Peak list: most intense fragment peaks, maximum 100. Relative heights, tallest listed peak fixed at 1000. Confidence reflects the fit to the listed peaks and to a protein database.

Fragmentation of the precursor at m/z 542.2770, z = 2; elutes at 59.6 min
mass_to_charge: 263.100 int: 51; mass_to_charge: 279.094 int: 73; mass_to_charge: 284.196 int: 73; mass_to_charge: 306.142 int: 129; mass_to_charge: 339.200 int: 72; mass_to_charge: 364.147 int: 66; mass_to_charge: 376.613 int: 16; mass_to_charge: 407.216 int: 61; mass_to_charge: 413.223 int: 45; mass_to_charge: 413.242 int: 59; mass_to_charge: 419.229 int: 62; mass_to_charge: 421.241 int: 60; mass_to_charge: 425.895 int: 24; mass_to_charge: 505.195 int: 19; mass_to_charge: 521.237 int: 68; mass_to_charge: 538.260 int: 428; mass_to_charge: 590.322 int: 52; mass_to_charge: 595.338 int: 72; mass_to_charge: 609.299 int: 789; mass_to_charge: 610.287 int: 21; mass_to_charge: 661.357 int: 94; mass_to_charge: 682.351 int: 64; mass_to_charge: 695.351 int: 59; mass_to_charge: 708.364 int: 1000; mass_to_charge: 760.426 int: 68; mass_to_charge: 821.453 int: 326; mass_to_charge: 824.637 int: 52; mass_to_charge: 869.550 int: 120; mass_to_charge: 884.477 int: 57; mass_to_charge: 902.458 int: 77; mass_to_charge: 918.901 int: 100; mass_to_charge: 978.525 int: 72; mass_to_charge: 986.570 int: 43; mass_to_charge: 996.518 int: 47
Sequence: DFLVAYAER, 99%
PTMs: none
Chemical formula: C50H74N12O15
Calculated monoisotopic mass: 1082.5397 Da
Mass error: -0.2 ppm
Bond coverage: 4 of 8
Protein match: ATP-binding protein (Fjoh_3012, A5FFI7)
Position in protein: 385-393
Observed mass: 1082.539 Da
Order not fixed by the main ion series: D1-F2, Y6-R9
Peak annotations: 538.260 (y4) | 609.299 (y5) | 708.364 (y6) | 821.453 (y7) | 263.100 (b2) | 521.237 (y4-NH3) | 284.196 (int(LVA)) | 306.142 (int(AYA)) | 364.147 (int(YAE))

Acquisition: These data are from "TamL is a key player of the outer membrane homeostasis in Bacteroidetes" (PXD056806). Sample from Flavobacterium johnsoniae. The proteins were cleaved with trypsin. Instrument used: timsTOF Pro.